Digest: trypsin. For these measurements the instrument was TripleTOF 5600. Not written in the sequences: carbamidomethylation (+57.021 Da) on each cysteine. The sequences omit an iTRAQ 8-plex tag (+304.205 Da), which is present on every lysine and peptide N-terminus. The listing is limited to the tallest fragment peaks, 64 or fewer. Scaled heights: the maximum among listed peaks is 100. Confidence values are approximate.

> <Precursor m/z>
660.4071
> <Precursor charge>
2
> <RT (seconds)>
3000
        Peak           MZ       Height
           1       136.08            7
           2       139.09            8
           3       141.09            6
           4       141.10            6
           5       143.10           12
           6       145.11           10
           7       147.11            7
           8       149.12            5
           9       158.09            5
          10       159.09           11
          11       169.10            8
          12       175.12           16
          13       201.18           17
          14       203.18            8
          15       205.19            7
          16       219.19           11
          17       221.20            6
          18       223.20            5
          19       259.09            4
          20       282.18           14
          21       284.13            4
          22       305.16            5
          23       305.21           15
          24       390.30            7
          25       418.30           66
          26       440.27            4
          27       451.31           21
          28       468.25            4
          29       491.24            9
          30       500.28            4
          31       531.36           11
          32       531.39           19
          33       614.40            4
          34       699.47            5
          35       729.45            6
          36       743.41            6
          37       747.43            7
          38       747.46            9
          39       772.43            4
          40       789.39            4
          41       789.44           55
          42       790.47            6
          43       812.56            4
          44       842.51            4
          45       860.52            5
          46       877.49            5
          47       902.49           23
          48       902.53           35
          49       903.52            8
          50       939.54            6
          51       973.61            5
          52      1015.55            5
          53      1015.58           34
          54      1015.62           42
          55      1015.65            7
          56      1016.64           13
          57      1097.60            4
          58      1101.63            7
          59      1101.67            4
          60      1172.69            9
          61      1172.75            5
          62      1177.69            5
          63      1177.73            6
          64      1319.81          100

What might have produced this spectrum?
IIPAIWFR - 99%

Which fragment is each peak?
158.09 y1-17, 159.09 imm W, 175.12 y1, 282.18 internal IPA, 305.16 y2-17, 305.21 tag ion, 390.30 a1, 418.30 b1, 491.24 y3-17, 531.39 b2, 699.47 b4, 772.43 y6-17, 789.44 y6, 812.56 b5, 902.53 y7

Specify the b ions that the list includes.
b1, b2, b4 and b5.

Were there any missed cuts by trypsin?
Count: 0.

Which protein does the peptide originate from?
Endoplasmic reticulum-Golgi intermediate compartment protein (ERGIC1, A0ABI7YZG3), residues 263 to 270.

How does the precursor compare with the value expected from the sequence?
Error -5.4 ppm vs. calculated m/z 660.4107.